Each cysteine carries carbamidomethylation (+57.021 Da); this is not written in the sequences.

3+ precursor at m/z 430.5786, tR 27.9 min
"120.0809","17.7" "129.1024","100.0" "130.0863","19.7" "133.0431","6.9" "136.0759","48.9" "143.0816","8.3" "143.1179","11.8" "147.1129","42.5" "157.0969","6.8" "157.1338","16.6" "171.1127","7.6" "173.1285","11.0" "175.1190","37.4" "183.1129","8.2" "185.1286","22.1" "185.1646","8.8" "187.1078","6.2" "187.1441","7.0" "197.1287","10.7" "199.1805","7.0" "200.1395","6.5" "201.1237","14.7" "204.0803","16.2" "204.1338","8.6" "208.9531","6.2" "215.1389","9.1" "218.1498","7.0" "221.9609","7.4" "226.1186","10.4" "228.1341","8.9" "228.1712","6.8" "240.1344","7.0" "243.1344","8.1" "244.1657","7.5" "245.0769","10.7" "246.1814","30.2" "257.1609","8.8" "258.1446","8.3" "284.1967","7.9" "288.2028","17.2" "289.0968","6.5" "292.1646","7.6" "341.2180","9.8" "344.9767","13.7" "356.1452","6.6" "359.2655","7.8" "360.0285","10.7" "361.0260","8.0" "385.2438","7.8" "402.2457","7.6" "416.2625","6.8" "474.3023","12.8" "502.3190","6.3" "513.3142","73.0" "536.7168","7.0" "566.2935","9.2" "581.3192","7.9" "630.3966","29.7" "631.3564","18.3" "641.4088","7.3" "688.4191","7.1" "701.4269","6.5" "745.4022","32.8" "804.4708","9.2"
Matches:
#1 KEDIYKPQLR: 0.99
Elemental formula: C58H96N16O17
Precursor mass error: +0.0 ppm
Observed mass: 1288.714 Da
Order not shown by the fragments: D3-I4
Peak labels: 136.0759 immonium Y | 175.1190 y1 | 240.1344 b2-H2O | 257.1609 y4++ | 258.1446 b2 | 288.2028 y2 | 356.1452 b3-NH3 | 416.2625 y3 | 513.3142 y4 | 581.3192 y9++ | 641.4088 y5 | 804.4708 y6

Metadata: The proteins were cleaved with trypsin. Spectra from Orbitrap Fusion, fragmentation method HCD.